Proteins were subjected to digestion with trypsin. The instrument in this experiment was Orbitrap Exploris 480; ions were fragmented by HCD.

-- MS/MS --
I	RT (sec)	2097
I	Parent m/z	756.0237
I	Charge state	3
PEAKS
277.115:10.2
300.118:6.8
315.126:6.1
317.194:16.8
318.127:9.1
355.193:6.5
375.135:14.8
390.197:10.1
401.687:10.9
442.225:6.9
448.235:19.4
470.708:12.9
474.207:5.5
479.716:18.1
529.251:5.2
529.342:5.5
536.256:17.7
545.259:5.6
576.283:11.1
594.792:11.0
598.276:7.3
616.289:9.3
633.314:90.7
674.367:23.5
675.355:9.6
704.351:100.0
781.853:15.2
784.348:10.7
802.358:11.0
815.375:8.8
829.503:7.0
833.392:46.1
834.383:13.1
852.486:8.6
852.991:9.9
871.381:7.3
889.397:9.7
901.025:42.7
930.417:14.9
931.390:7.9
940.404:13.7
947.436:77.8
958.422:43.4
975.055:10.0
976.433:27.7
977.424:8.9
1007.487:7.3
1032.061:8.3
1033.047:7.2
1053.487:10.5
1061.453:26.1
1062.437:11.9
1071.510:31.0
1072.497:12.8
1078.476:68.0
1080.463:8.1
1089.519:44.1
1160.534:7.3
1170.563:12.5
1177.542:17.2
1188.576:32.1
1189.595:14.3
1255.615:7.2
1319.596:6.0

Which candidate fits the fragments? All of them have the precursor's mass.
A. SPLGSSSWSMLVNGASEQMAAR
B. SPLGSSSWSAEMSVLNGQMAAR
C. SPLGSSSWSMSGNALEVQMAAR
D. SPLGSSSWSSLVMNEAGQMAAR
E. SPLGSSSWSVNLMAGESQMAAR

D
b and y ions matched to peaks: 9 for A, 10 for B, 10 for C, 18 for D and 9 for E.

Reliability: 99%
Labelled peaks:
- internal-NEA, 315.13
- y3, 317.19
- b4, 355.19
- internal-MNE, 375.14
- b5, 442.23
- y4, 448.24
- b6, 529.25
- y5, 576.28
- b7-H2O, 598.28
- b7, 616.29
- y6, 633.31
- y7, 704.35
- b8-H2O, 784.35
- b8, 802.36
- y8-H2O, 815.38
- y8, 833.39
- b9-H2O, 871.38
- b9, 889.40
- y9-NH3, 930.42
- y9, 947.44
- b10-H2O, 958.42
- b10, 976.43
- y10-NH3, 1061.45
- b11-H2O, 1071.51
- y10, 1078.48
- b11, 1089.52
- y11-NH3, 1160.53
- b12-H2O, 1170.56
- y11, 1177.54
- b12, 1188.58